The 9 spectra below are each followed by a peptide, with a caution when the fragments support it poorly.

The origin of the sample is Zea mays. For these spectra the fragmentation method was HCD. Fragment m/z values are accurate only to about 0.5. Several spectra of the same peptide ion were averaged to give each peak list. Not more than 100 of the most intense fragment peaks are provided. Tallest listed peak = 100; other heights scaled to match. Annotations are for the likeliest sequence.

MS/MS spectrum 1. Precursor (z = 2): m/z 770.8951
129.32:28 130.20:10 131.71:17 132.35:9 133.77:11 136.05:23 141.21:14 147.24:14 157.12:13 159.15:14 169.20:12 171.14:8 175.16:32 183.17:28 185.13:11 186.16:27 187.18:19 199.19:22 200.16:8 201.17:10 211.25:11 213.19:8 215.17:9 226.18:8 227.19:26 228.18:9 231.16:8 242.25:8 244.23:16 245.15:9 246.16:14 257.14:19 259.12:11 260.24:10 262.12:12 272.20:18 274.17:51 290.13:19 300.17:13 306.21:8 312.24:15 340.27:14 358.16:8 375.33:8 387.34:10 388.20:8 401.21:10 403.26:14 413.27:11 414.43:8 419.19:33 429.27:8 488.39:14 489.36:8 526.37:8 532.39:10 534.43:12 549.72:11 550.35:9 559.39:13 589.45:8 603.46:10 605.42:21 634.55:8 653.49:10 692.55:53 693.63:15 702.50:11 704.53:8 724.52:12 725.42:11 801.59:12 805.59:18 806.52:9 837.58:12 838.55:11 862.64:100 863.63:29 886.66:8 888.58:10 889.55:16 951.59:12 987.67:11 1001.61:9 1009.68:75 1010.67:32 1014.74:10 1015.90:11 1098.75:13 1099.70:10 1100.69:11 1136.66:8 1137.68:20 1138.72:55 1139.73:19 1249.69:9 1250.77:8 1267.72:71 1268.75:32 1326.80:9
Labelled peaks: [(175.16, "y1 +R"), (387.34, "y3 +IV"), (534.43, "y4 +F"), (605.42, "y5 +A"), (692.55, "y6 +S"), (805.59, "y7 +L"), (862.64, "y8 +G"), (1009.68, "y9 +F"), (1138.72, "y10 +E"), (1267.72, "y11 +E"), (634.55, "y11^2+"), (274.17, "b2 +LC(+57.02)"), (403.26, "b3 +E"), (532.39, "b4 +E"), (1136.66, "b10-H2O"), (246.16, "a2"), (375.33, "a3"), (1249.69, "b11-H2O or y11-H2O"), (693.63, "y6 isotope"), (806.52, "y7 isotope"), (863.63, "y8 isotope"), (1010.67, "y9 isotope"), (1139.73, "y10 isotope"), (1268.75, "y11 isotope")]
Shortlist:
* LC(+57.02)EEFGLSAFIVR (confidence 99%)
Matched intensity: 42%

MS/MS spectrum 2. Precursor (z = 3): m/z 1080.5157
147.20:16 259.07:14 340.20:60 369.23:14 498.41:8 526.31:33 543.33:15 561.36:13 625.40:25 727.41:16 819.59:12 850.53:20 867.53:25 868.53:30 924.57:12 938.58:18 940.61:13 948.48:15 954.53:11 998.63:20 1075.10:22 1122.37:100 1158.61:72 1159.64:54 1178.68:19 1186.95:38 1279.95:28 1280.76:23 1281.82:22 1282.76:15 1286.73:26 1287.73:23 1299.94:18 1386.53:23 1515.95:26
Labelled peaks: [(147.20, "y1 +K"), (561.36, "y5"), (819.59, "y7 +EE"), (948.48, "y8 +E"), (1158.61, "y10 +PL"), (1286.73, "y11 +K"), (1122.37, "y20^2+"), (1186.95, "y21^2+ +E"), (1279.95, "y23^2+ +SV"), (1386.53, "y26^2+ +GVG"), (924.57, "y26^3+"), (340.20, "b3 +PLE"), (526.31, "b5 +EG"), (625.40, "b6 +V"), (868.53, "b9 +GSV"), (543.33, "y5-H2O"), (850.53, "b9-H2O"), (498.41, "a5"), (1159.64, "y10 isotope"), (1287.73, "y11 isotope")]
Shortlist:
* PLEEGVGSVEPSEDNSVLDKPLEEEEVDAK (confidence 90%)
Matched intensity: 69%

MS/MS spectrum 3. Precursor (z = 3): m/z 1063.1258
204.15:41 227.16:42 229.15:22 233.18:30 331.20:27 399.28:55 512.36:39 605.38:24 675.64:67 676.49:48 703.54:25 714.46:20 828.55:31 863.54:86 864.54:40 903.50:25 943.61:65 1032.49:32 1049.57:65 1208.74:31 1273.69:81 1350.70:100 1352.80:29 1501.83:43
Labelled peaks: [(204.15, "y2 +GK"), (675.64, "y6"), (863.54, "y8 +GM"), (1049.57, "y9 +W"), (1350.70, "y12 +PGF"), (512.36, "b8^2+"), (233.18, "a2"), (605.38, "a5"), (864.54, "y8 isotope")]
Shortlist:
* MEVLC(+57.02)DDC(+57.02)PAGGVGVYNPGFWGMNIEDGK (confidence 60%)

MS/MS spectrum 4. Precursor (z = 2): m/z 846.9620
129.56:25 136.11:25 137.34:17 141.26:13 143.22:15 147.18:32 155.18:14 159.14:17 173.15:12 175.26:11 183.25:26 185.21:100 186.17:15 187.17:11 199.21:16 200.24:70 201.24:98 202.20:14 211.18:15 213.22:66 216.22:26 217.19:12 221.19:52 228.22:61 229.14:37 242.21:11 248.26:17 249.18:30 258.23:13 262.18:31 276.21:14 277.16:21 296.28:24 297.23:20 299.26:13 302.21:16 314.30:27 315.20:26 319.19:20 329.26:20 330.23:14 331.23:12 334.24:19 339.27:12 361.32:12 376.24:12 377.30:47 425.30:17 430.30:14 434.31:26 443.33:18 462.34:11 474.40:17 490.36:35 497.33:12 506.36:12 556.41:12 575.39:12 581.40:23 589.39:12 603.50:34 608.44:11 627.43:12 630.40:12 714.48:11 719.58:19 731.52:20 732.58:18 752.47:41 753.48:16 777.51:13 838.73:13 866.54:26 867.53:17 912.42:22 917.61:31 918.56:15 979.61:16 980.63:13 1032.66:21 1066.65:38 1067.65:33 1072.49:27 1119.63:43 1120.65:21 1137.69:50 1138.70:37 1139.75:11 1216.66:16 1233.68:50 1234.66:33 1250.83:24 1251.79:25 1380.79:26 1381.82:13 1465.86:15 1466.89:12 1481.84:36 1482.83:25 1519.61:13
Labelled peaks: [(147.18, "y1 +K"), (248.26, "y2 +T"), (361.32, "y3 +L"), (474.40, "y4 +L"), (589.39, "y5 +D"), (752.47, "y6 +Y"), (866.54, "y7 +N"), (979.61, "y8 +I"), (490.36, "y8^2+"), (1066.65, "y9 +S"), (1137.69, "y10 +A"), (1250.83, "y11 +L"), (1465.86, "y13 +SQ"), (228.22, "b2 +NL"), (315.20, "b3 +S"), (443.33, "b4 +Q"), (556.41, "b5 +L"), (627.43, "b6 +A"), (714.48, "b7 +S"), (211.18, "b2-NH3"), (425.30, "b4-H2O"), (200.24, "a2"), (136.11, "imm(Y)"), (753.48, "y6 isotope"), (867.53, "y7 isotope"), (1138.70, "y10 isotope"), (1466.89, "y13 isotope")]
Shortlist:
* NLSQLASINYDLLTK (confidence 99%)
Matched intensity: 29%

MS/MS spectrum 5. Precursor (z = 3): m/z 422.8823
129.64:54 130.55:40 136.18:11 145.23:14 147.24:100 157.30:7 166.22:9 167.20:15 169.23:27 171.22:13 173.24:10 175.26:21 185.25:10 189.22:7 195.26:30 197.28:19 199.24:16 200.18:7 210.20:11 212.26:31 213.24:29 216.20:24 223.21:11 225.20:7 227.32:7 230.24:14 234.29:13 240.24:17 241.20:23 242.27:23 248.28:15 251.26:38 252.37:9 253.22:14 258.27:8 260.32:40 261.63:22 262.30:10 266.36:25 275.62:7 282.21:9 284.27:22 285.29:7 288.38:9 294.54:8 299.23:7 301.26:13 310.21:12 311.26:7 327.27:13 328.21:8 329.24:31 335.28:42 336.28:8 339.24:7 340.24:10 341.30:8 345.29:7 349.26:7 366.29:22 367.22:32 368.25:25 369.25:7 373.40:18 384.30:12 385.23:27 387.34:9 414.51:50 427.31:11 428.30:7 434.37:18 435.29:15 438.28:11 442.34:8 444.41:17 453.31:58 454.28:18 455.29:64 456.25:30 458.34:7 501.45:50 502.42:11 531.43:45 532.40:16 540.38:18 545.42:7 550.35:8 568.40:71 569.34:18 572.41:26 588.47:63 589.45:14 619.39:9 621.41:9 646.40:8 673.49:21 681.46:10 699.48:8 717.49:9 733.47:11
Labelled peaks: [(147.24, "y1 +K"), (248.28, "y2 +T"), (335.28, "y3 +S"), (434.37, "y4 +V"), (531.43, "y5 +P"), (646.40, "y6 +D"), (717.49, "y7 +A"), (251.26, "b2 +LH"), (366.29, "b3 +D"), (453.31, "b4 +S"), (227.32, "b4^2+"), (550.35, "b5 +P"), (621.41, "b6 +A"), (230.24, "y2-H2O"), (699.48, "y7-H2O"), (501.45, "b10-H2O^2+"), (223.21, "a2"), (454.28, "b4 isotope"), (532.40, "y5 isotope")]
Shortlist:
* LHDSPADPVSTK (confidence 99%)
Matched intensity: 26%

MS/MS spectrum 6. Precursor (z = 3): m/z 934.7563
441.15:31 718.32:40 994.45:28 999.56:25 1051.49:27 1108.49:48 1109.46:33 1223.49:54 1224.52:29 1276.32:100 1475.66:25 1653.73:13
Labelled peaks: [(441.15, "y3 +HER"), (718.32, "y5 +NY"), (994.45, "y7 +YL"), (1108.49, "y8 +N"), (1223.49, "y9 +D"), (999.56, "y16^2+"), (1276.32, "y21^2+"), (1051.49, "b9"), (1109.46, "y8 isotope"), (1224.52, "y9 isotope")]
Shortlist:
* NHGSFDFVFVDADKDNYLNYHER (confidence 90%)
Matched intensity: 92%; Protein match: Caffeoyl-CoA O-methyltransferase 1 (CCOAOMT1, Q9XGD6); Organism: Zea mays

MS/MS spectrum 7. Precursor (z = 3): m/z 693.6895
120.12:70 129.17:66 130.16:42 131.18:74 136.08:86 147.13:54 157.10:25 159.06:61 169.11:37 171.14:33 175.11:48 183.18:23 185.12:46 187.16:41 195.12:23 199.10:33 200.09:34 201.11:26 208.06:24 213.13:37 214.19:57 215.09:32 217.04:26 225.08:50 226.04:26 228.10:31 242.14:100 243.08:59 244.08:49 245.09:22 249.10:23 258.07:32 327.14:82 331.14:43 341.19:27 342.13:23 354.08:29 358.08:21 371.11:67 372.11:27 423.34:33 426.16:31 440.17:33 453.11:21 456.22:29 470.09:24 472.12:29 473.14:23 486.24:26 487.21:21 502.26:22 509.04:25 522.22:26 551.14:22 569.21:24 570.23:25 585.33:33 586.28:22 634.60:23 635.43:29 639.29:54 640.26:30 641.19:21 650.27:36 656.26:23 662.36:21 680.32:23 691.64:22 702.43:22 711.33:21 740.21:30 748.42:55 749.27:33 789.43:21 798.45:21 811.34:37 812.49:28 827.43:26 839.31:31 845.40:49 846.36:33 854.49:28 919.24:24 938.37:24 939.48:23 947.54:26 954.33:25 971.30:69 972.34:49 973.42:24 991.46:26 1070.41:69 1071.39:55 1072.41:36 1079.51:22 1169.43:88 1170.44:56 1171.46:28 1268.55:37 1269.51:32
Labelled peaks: [(147.13, "y1 +K"), (331.14, "y3 +PS"), (502.26, "y5 +GN"), (639.29, "y6 +H"), (811.34, "y8 +GD"), (971.30, "y9 +C(+57.02)"), (486.24, "y9^2+"), (1070.41, "y10 +V"), (1169.43, "y11 +V"), (585.33, "y11^2+"), (1268.55, "y12 +V"), (691.64, "y13^2+ +L"), (798.45, "y15^2+ +VN(+0.98)"), (656.26, "y18^3+ +QEL"), (242.14, "b2 +LQ"), (371.11, "b3 +E"), (217.04, "y2-NH3"), (954.33, "y9-NH3"), (354.08, "b3-NH3"), (680.32, "b6-H2O"), (214.19, "a2"), (634.60, "y12^2+ or b11^2+"), (789.43, "b14^2+ or y15-H2O^2+"), (972.34, "y9 isotope"), (1071.39, "y10 isotope"), (1170.44, "y11 isotope"), (1269.51, "y12 isotope")]
Shortlist:
* LQELVN(+0.98)LVVVC(+57.02)GDHGNPSK (confidence 70%)
* LQ(+0.98)ELVNLVVVC(+57.02)GDHGNPSK (confidence 30%)
Same sequence; the site is what is uncertain.
Protein match: Sucrose synthase 2 (SUS1, P49036); Organism: Zea mays

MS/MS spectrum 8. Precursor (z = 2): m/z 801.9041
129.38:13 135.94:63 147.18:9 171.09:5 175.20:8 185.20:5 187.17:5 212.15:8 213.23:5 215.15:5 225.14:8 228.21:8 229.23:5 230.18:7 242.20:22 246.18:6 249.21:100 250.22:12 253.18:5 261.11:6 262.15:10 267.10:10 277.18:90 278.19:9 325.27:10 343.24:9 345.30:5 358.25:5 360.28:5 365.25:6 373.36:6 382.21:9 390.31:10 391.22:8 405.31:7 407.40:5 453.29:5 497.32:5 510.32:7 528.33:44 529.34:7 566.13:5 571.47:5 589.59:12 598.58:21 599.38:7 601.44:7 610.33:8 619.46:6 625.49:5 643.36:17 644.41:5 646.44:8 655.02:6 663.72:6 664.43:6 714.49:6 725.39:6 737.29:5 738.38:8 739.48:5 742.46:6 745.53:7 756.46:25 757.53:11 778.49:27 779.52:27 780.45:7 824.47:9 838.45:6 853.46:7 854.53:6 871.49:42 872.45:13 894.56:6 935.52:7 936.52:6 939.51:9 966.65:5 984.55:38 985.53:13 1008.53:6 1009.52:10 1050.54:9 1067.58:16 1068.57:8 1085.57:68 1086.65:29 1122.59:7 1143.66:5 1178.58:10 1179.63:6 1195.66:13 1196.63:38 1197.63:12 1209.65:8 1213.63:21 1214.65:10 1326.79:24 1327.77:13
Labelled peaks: [(147.18, "y1 +K"), (262.15, "y2 +D"), (391.22, "y3 +E"), (528.33, "y4 +H"), (643.36, "y5 +D"), (756.46, "y6 +L"), (871.49, "y7 +D"), (984.55, "y8 +I"), (1085.57, "y9 +T"), (1213.63, "y10 +Q"), (1326.79, "y11 +I"), (745.53, "y12^2+ +Y"), (277.18, "b2 +LY"), (390.31, "b3 +I"), (619.46, "b5 +QT"), (510.32, "y4-H2O"), (738.38, "y6-H2O"), (853.46, "y7-H2O"), (1067.58, "y9-H2O"), (1196.63, "y10-NH3"), (601.44, "b5-H2O"), (714.49, "b6-H2O"), (249.21, "a2"), (1195.66, "b10-NH3 or y10-H2O"), (529.34, "y4 isotope"), (644.41, "y5 isotope"), (757.53, "y6 isotope"), (872.45, "y7 isotope"), (985.53, "y8 isotope"), (1086.65, "y9 isotope"), (1197.63, "y10-NH3 isotope"), (1214.65, "y10 isotope"), (1327.77, "y11 isotope")]
Shortlist:
* LYIQTIDLDHEDK (confidence 99%)
Matched intensity: 55%; Protein match: Catalase isozyme 1 (CAT1, P18122); Organism: Zea mays

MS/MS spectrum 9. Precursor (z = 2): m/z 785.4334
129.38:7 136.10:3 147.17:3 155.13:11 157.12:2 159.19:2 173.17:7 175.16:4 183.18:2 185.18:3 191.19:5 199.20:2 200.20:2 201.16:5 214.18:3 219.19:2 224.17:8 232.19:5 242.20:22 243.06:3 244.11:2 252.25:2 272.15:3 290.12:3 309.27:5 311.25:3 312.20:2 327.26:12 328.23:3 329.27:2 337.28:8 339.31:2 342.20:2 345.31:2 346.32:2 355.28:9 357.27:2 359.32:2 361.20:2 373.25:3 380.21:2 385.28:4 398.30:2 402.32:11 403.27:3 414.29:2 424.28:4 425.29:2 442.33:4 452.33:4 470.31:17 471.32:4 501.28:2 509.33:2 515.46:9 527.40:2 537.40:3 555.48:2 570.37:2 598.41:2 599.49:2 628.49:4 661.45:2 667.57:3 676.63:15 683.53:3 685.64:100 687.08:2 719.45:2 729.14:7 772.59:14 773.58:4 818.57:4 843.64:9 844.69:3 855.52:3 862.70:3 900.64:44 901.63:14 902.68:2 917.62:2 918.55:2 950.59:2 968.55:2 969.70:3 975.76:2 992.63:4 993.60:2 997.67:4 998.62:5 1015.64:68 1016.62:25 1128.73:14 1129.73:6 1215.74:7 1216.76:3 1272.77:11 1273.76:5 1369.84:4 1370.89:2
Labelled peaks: [(175.16, "y1 +R"), (232.19, "y2 +G"), (345.31, "y3 +L"), (402.32, "y4 +G"), (515.46, "y5 +I"), (628.49, "y6 +I"), (772.59, "y8 +SG"), (843.64, "y9 +A"), (900.64, "y10 +G"), (1015.64, "y11 +N(+0.98)"), (1128.73, "y12 +L"), (1215.74, "y13 +S"), (1272.77, "y14 +G"), (1369.84, "y15 +P"), (201.16, "b2 +LS"), (355.28, "b4 +PG"), (442.33, "b5 +S"), (214.18, "y2-H2O"), (385.28, "y4-NH3"), (667.57, "y7-H2O"), (997.67, "y11-H2O"), (998.62, "y11-NH3"), (676.63, "y15-H2O^2+"), (183.18, "b2-H2O"), (337.28, "b4-H2O"), (424.28, "b5-H2O"), (537.40, "b6-H2O"), (173.17, "a2"), (527.40, "a6"), (327.26, "a4 or y3-H2O"), (685.64, "y7 or y15^2+"), (403.27, "y4 isotope"), (773.58, "y8 isotope"), (844.69, "y9 isotope"), (901.63, "y10 isotope"), (1016.62, "y11 isotope"), (1129.73, "y12 isotope"), (1216.76, "y13 isotope"), (1273.76, "y14 isotope"), (1370.89, "y15 isotope")]
Shortlist:
* LSPGSLN(+0.98)GASGIIGLGR (confidence 99%)
Matched intensity: 68%